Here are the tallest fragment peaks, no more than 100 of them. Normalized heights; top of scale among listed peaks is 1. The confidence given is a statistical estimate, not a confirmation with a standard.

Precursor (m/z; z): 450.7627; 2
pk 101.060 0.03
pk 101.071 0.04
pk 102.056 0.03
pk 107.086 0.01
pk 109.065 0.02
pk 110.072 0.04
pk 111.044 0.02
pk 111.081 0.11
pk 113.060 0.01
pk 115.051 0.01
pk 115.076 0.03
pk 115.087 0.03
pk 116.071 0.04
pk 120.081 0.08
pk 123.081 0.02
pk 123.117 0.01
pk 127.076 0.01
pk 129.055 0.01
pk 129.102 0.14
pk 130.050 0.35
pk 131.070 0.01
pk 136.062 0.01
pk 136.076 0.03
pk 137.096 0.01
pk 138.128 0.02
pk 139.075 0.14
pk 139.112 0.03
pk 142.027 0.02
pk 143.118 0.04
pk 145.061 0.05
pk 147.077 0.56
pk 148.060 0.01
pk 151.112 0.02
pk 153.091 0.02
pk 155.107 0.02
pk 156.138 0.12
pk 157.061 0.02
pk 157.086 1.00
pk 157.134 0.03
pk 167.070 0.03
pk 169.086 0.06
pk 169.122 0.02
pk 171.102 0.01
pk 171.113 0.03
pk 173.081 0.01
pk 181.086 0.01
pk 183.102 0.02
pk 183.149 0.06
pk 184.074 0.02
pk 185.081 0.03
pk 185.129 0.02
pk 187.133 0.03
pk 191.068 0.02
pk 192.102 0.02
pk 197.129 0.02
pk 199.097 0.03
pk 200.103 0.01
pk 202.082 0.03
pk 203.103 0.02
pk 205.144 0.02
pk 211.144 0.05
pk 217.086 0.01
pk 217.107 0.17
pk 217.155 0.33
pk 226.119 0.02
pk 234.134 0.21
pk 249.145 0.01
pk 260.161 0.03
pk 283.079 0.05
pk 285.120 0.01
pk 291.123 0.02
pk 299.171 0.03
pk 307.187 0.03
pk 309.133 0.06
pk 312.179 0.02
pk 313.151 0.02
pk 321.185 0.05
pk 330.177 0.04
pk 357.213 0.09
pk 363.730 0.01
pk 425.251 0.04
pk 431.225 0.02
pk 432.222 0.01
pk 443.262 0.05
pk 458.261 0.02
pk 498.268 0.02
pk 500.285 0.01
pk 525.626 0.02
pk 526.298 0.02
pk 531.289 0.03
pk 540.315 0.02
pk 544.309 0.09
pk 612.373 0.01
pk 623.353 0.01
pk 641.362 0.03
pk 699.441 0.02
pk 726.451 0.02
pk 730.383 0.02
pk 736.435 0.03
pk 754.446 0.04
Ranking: {"SNKITPIQ": "99%"}
Formula: C39H69N11O13 | Matched intensity: 29% | Bond coverage: 6 of 7 | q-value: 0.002 | Protein: Adenylate kinase 4, mitochondrial (Ak4, Q9WUR9) | Protein positions: 211-218 | Organism: Mus musculus | Measured neutral mass: 899.511 Da | Residues whose order the peaks leave open: S1-N2
Fragment matches:
| m/z | ion |
|---|---|
| 101.071 | immonium Q |
| 130.050 | y1-NH3 |
| 147.077 | y1 |
| 184.074 | b2-H2O |
| 202.082 | b2 |
| 260.161 | y2 |
| 312.179 | b6-H2O 2+ |
| 313.151 | b3-NH3 |
| 321.185 | b6 2+ |
| 330.177 | b3 |
| 357.213 | y3 |
| 425.251 | b4-H2O |
| 443.262 | b4 |
| 458.261 | y4 |
| 526.298 | b5-H2O |
| 544.309 | b5 |
| 623.353 | b6-H2O |
| 641.362 | b6 |
| 699.441 | y6 |
| 726.451 | a7 |
| 736.435 | b7-H2O |
| 754.446 | b7 |

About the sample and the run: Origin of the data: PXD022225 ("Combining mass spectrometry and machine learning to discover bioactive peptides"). Sample source (organism): Mus musculus. Sample conditions: material: brain; strain: C57BL/KS; genotype: Lepr db/+; health: lean control; time: age 15 weeks. No protease digestion was performed before the peptides were measured. Tandem mass spectra were obtained by HCD.